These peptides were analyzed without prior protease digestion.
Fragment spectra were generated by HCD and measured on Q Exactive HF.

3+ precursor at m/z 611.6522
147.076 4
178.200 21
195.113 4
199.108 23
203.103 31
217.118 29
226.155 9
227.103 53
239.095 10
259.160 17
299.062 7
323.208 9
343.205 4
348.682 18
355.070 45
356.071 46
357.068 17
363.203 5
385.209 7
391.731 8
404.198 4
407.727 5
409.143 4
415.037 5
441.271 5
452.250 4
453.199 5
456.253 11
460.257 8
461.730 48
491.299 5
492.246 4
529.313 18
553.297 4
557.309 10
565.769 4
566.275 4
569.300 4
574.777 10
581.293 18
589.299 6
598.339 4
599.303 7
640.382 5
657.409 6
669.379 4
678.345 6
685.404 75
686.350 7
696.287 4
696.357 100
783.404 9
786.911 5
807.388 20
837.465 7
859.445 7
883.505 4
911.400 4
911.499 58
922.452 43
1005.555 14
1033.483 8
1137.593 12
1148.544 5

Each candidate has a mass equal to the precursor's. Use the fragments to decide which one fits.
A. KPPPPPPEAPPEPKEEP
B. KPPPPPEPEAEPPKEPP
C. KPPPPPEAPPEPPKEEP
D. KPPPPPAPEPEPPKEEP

D

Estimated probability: 98%
Fragment annotation: int. PP (195.113); b2 (226.155); y2-H2O (227.103); b5(2+) (259.160); b3 (323.208); b7(2+) (343.205); y6(2+) (348.682); int. PPPA (363.203); b8(2+) (391.731); y7-H2O(2+) (404.198); int. EPPK (452.250); int. PEPE (453.199); b9(2+) (456.253); int. PPPPA (460.257); y8(2+) (461.730); int. PPAPE (492.246); int. PPPPPA (557.309); y10-H2O(2+) (565.769); y10-H2O(2+) iso1 (566.275); b11(2+) (569.300); y10(2+) (574.777); y5-H2O (581.293); int. PPPAPE (589.299); y5 (599.303); a7 (657.409); y6-H2O (678.345); b7 (685.404); y6 (696.357); y7-H2O (807.388); b16(2+) (859.445); a9 (883.505); b9 (911.499); y8 (922.452); y9-H2O (1033.483); b11 (1137.593); y10 (1148.544)